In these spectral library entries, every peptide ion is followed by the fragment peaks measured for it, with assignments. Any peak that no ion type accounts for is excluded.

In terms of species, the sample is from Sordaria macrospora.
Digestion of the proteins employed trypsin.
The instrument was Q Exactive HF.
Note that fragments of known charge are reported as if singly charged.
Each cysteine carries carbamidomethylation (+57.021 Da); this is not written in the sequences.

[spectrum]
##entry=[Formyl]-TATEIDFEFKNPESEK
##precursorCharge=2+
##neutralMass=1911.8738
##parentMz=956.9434
peak_mz | Abund | Annotation
:--- | :--- | :---
147.113 | 0.11 | y1
173.093 | 0.02 | a2
183.077 | 0.05 | b2-H2O
201.088 | 0.09 | b2
203.103 | 0.02 | internal-TE-CO
212.103 | 0.04 | internal-NP
213.087 | 0.10 | internal-TE-H2O
227.103 | 0.03 | internal-PE
229.118 | 0.04 | internal-ID
231.098 | 0.11 | internal-TE
258.145 | 0.07 | y2-H2O
274.140 | 0.08 | a3
276.159 | 0.04 | y2
277.119 | 0.04 | internal-FE
284.125 | 0.78 | b3-H2O
302.135 | 0.30 | b3
345.179 | 0.02 | y3-H2O
358.160 | 0.05 | internal-EID
363.187 | 0.25 | y3
392.145 | 0.06 | internal-DFE
413.167 | 1.00 | b4-H2O
431.178 | 0.60 | b4
443.177 | 0.04 | internal-PESE
459.210 | 0.07 | internal-TEID
492.232 | 0.03 | y4
505.230 | 0.04 | internal-EIDF
526.255 | 0.02 | b5-H2O
539.211 | 0.06 | internal-DFEF
544.263 | 0.26 | b5
571.273 | 0.05 | y5-H2O
589.284 | 0.61 | y5
641.279 | 0.10 | b6-H2O
659.291 | 0.12 | b6
686.305 | 0.07 | y6-NH3
703.327 | 0.41 | y6
788.355 | 0.02 | b7-H2O
831.423 | 0.17 | y7
892.432 | 0.02 | y15++
935.398 | 0.06 | b8
960.480 | 0.02 | y8-H2O
961.459 | 0.03 | y8-NH3
978.491 | 0.36 | y8
1089.520 | 0.04 | y9-H2O
1107.532 | 0.27 | y9
1236.590 | 0.02 | y10-H2O
1254.602 | 0.52 | y10
1306.609 | 0.02 | b11-H2O
1307.593 | 0.02 | b11-NH3
1324.608 | 0.11 | b11
1351.611 | 0.09 | y11-H2O
1369.629 | 0.84 | y11
1465.700 | 0.02 | y12-NH3
1482.713 | 0.46 | y12
1550.704 | 0.04 | b13
1593.748 | 0.05 | y13-H2O
1611.759 | 0.10 | y13
1712.809 | 0.09 | y14
1912.885 | 0.90 | precursor
P(correct): 0.85

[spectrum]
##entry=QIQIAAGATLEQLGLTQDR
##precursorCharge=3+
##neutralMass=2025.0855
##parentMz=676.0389
peak_mz | Abund | Annotation
:--- | :--- | :---
157.134 | 0.05 | internal-IA-CO
175.120 | 0.19 | y1
185.129 | 0.07 | internal-IA
187.145 | 0.05 | internal-TL-CO
197.130 | 0.11 | internal-TL-H2O
214.156 | 0.08 | a2
215.140 | 0.08 | internal-TL
225.124 | 0.04 | b2-NH3
242.150 | 0.09 | b2
243.133 | 0.08 | internal-LE
290.146 | 0.04 | y2
299.172 | 0.03 | internal-QLG
313.188 | 0.03 | internal-QIA
352.198 | 0.03 | b3-H2O
353.182 | 0.20 | b3-NH3
370.209 | 0.07 | b3
418.208 | 0.06 | y3
465.281 | 0.03 | b4-H2O
466.268 | 0.11 | b4-NH3
483.292 | 0.06 | b4
519.253 | 0.25 | y4
537.304 | 0.06 | b5-NH3
554.329 | 0.04 | b5
608.342 | 0.02 | b6-NH3
625.367 | 0.08 | b6
632.337 | 0.15 | y5
664.368 | 0.05 | b7-H2O
671.342 | 0.03 | y6-H2O
672.336 | 0.03 | y6-NH3
682.384 | 0.04 | b7
689.359 | 1.00 | y6
753.425 | 0.08 | b8
802.445 | 0.30 | y7
836.462 | 0.17 | b9-H2O
854.480 | 0.07 | b9
884.457 | 0.18 | y17-NH3++
912.486 | 0.06 | y8-H2O
913.469 | 0.05 | y8-NH3
930.507 | 0.19 | y8
949.546 | 0.05 | b10-H2O
1059.539 | 0.18 | y9
P(correct): 0.99